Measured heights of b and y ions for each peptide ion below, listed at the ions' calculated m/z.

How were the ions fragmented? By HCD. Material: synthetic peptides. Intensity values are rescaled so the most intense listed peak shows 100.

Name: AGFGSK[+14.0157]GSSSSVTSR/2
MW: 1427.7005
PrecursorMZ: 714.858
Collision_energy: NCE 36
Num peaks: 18
175.119 20 y1
262.151 3 y2
505.267 23 y10(2+)
548.783 21 y11(2+)
549.299 5 y5
577.294 34 y12(2+)
619.320 5 b7
636.331 13 y6
650.828 36 y13(2+)
679.339 37 y14(2+)
706.352 18 b8
723.363 6 y7
810.395 15 y8
867.417 100 y9
1009.527 23 y10
1066.516 4 b12
1096.559 5 y11
1153.581 17 y12

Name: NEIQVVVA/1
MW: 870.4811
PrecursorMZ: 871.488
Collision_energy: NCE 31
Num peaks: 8
189.123 3 y2
244.093 100 b2
357.177 81 b3
485.235 57 b4
515.319 1 y5
584.304 57 b5
683.372 14 b6
782.441 2 b7

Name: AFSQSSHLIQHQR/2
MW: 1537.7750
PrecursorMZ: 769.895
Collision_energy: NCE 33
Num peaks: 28
175.119 33 y1
219.113 36 b2
303.178 30 y2
306.145 11 b3
434.203 4 b4
440.236 54 y3
466.265 15 y7(2+)
509.781 16 y8(2+)
521.235 6 b5
550.280 5 b10(2+)
553.297 21 y9(2+)
568.295 82 y4
617.326 14 y10(2+)
660.842 100 y11(2+)
681.379 86 y5
734.376 21 y12(2+)
745.326 30 b7
794.463 70 y6
858.410 34 b8
931.522 54 y7
971.495 26 b9
1018.554 49 y8
1099.553 14 b10
1105.586 62 y9
1233.645 12 y10
1236.612 8 b11
1320.677 21 y11
1364.671 8 b12

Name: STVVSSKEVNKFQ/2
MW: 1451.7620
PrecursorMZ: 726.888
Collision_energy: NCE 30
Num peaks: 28
147.076 89 y1
189.087 53 b2
288.155 91 b3
294.145 100 y2
387.224 40 b4
422.240 25 y3
446.748 6 y7(2+)
474.256 11 b5
490.264 6 y8(2+)
533.780 23 y9(2+)
536.283 30 y4
561.288 4 b6
583.314 40 y10(2+)
632.848 25 y11(2+)
635.351 21 y5
653.854 40 b12(2+)
689.383 6 b7
764.394 25 y6
818.425 23 b8
892.489 21 y7
917.494 26 b9
979.521 30 y8
1031.537 19 b10
1066.553 72 y9
1159.632 19 b11
1165.621 40 y10
1264.690 8 y11
1306.700 6 b12

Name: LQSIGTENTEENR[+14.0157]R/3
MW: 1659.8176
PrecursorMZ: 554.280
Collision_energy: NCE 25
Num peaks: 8
242.150 13 b2
329.182 2 b3
531.252 1 y8(2+)
581.776 2 y9(2+)
610.287 17 y10(2+)
666.829 11 y11(2+)
710.345 100 y12(2+)
774.374 7 y13(2+)

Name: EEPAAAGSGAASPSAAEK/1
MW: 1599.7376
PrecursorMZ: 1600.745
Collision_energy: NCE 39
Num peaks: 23
147.113 12 y1
259.092 22 b2
276.155 14 y2
347.193 32 y3
356.145 8 b3
418.230 28 y4
427.182 7 b4
498.219 14 b5
505.262 18 y5
569.257 10 b6
602.314 100 y6
689.346 35 y7
713.310 4 b8
760.384 13 y8
770.332 4 b9
831.421 6 y9
841.369 5 b10
888.442 8 y10
912.406 2 b11
975.474 2 y11
1032.496 5 y12
1174.570 3 y14
1342.660 3 y16

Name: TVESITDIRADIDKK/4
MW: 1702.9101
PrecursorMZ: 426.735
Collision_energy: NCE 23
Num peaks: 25
138.108 2 y2(2+)
147.113 6 y1
201.123 34 b2
252.163 4 y4(2+)
275.208 13 y2
320.194 16 y8(3+)
330.166 5 b3
358.536 2 y9(3+)
390.235 3 y3
392.219 10 y10(3+)
417.198 8 b4
423.246 8 y7(2+)
429.914 7 y11(3+)
458.924 6 y12(3+)
479.788 33 y8(2+)
501.939 4 y13(3+)
503.319 2 y4
530.282 2 b5
534.961 2 y14(3+)
537.301 51 y9(2+)
587.825 100 y10(2+)
644.367 15 y11(2+)
687.883 12 y12(2+)
689.383 2 y6
752.404 1 y13(2+)

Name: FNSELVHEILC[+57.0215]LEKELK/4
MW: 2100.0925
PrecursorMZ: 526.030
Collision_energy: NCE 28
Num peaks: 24
147.113 12 y1
259.171 2 y4(2+)
260.197 14 y2
262.119 24 b2
389.239 2 y3
460.250 5 y7(2+)
471.259 16 y11(3+)
504.281 10 y12(3+)
516.792 6 y8(2+)
541.976 15 y13(3+)
573.334 5 y9(2+)
584.990 7 y14(3+)
614.001 100 y15(3+)
637.855 11 y10(2+)
652.015 37 y16(3+)
652.336 49 b16(3+)
706.384 30 y11(2+)
755.919 23 y12(2+)
759.461 8 y6
812.461 19 y13(2+)
876.982 11 y14(2+)
919.492 10 y7
920.498 11 y15(2+)
1032.576 3 y8

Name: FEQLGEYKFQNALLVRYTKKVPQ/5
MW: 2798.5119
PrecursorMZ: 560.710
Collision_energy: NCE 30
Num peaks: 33
147.076 9 y1
244.129 100 y2
277.118 37 b2
343.198 9 y3
405.177 42 b3
411.256 3 y10(3+)
448.950 6 y11(3+)
471.293 2 y4
472.629 2 y12(3+)
510.303 2 y8(2+)
518.261 12 b4
559.838 22 y9(2+)
575.282 6 b5
602.353 1 y15(3+)
616.380 81 y10(2+)
635.809 7 b10(2+)
645.051 7 y16(3+)
672.922 46 y11(2+)
692.830 6 b11(2+)
699.405 18 y17(3+)
704.325 5 b6
708.440 12 y12(2+)
728.349 4 b12(2+)
742.420 3 y18(3+)
761.427 26 y19(3+)
765.462 8 y13(2+)
799.121 6 y20(3+)
829.491 3 y14(2+)
867.388 6 b7
903.025 6 y15(2+)
967.073 1 y16(2+)
995.483 2 b8
1142.552 1 b9

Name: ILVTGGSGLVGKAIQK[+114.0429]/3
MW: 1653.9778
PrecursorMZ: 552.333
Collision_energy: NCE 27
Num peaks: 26
227.175 95 b2
261.156 39 y1
326.244 11 b3
389.214 22 y2
427.292 4 b4
429.264 3 y7(2+)
502.298 4 y3
514.317 2 y9(2+)
557.833 7 y10(2+)
573.336 7 y4
577.351 2 b13(2+)
586.343 6 y11(2+)
614.854 28 y12(2+)
665.378 69 y13(2+)
685.388 4 b8
701.430 6 y5
714.912 100 y14(2+)
758.452 49 y6
771.454 20 y15(2+)
798.472 4 b9
857.520 32 y7
970.604 5 y8
1027.626 9 y9
1114.658 4 y10
1153.694 2 b13
1228.701 6 y12

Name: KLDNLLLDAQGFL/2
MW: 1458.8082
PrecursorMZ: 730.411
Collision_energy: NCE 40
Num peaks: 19
132.102 41 y1
242.186 8 b2
279.170 74 y2
336.192 5 y3
349.216 9 b6(2+)
357.213 24 b3
405.758 7 b7(2+)
463.271 10 b8(2+)
464.250 5 y4
471.256 15 b4
535.287 2 y5
584.340 78 b5
591.330 15 b11(2+)
697.424 100 b6
810.508 46 b7
925.535 84 b8
996.572 28 b9
1124.631 5 b10
1181.652 13 b11